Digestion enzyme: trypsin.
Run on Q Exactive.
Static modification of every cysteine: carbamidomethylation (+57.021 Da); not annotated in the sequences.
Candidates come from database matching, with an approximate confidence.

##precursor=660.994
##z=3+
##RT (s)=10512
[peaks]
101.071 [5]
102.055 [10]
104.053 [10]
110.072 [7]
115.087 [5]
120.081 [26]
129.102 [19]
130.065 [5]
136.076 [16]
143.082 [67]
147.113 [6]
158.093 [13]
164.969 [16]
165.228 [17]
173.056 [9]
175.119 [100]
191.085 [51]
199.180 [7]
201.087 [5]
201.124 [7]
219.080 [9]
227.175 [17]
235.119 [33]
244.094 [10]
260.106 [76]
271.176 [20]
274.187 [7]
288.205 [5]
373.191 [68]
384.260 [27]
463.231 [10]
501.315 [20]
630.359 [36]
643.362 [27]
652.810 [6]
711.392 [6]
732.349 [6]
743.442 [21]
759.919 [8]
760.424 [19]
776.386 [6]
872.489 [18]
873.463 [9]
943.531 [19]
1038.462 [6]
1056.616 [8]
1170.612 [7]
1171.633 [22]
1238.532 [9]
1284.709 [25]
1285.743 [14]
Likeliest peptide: SMEDPHLDLAELENIVR, almost certain, 99%
Mods: none
Calculated mass: 1979.9622 Da
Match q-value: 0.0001
Measured neutral mass: 1979.960 Da
Residues whose order the peaks leave open: S1-M2, E3-D4, N14-I15
Assignments: 102.06 [immonium E] | 104.05 [immonium M] | 110.07 [immonium H] | 158.09 [y1-NH3] | 175.12 [y1] | 191.09 [a2] | 201.09 [int(AE)] | 219.08 [b2] | 235.12 [int(PH)] | 244.09 [int(EN)] | 274.19 [y2] | 463.23 [int(DPHL)] | 501.32 [y4] | 630.36 [y5] | 711.39 [y12²⁺] | 743.44 [y6] | 759.92 [y13²⁺] | 872.49 [y7] | 943.53 [y8] | 1038.46 [b9] | 1056.62 [y9] | 1171.63 [y10] | 1238.53 [b11] | 1284.71 [y11]